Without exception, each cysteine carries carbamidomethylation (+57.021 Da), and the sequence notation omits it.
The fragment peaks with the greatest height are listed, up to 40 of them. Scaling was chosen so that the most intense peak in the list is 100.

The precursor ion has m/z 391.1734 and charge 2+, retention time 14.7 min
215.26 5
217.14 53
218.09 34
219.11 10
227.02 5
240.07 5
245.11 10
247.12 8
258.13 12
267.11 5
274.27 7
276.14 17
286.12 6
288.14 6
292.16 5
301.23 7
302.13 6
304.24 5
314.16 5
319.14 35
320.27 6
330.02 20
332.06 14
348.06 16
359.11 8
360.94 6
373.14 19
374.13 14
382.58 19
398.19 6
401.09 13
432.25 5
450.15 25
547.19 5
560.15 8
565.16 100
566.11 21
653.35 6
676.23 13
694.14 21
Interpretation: SEDMTAK
Probability correct: 99%
Could also be: none found
Formula: C30H52N8O14S
Monoisotopic mass: 780.3324 Da
Precursor error: -0.2 ppm
Cleavages seen: 4 of 6
Source protein: L-cystine uptake protein TcyP (tcyP, P54596)
Taxon: Bacillus subtilis
Observed mass: 780.332 Da
Order not shown by the fragments: T5-K7
Marked peaks:
ion	m/z
b2	217.14
y3-H2O	301.23
b3-H2O	314.16
y3	319.14
b3	332.06
y6^2	348.06
y4-H2O	432.25
y4	450.15
y5-H2O	547.19
y5	565.16
y5 M+1	566.11
y6-H2O	676.23
y6	694.14

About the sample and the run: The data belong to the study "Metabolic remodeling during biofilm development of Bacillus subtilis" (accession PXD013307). In terms of species, the sample is from Bacillus subtilis subsp. subtilis NCIB 3610 = ATCC 6051 = DSM 10. Conditions of this sample: strain: NCIB 3610; material: pellicle biofilm cells; time: 32 h. The protease used was trypsin. The technique used to fragment the peptides was HCD. Low-resolution MS/MS; allow 0.5 m/z on fragment masses.